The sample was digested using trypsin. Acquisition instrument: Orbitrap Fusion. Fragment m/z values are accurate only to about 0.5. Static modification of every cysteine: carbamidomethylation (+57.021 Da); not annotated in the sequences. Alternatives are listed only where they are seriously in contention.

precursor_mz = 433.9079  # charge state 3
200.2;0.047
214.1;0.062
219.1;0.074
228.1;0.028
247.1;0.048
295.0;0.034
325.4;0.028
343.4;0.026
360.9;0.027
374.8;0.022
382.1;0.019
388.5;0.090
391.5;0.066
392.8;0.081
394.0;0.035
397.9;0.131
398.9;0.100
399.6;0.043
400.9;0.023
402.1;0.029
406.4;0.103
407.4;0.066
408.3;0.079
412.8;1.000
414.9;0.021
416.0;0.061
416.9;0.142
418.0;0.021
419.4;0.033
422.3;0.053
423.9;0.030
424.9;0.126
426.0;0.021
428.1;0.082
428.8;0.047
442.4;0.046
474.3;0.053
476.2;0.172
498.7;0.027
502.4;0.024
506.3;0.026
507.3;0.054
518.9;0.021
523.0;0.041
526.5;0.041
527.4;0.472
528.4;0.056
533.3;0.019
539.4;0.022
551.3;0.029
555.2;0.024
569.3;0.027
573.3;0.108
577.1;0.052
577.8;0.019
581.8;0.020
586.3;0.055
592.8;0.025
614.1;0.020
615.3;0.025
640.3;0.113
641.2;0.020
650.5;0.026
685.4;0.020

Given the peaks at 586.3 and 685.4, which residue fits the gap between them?
The difference is 99.1, which corresponds to valine (V), residue mass 99.1.

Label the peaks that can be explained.
- y5, 586.3
- y6 +V, 685.4
- y7++ +V, 392.8
- y10++ +GIV, 527.4
- b2 +M[+15.9949]V, 247.1
- b6, 615.3
- p-H2O+++, 428.1

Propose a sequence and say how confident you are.
M[+15.9949]VGIVVVSHSQK
Certainty: 0.99

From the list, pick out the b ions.
b2 and b6.

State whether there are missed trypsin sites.
No.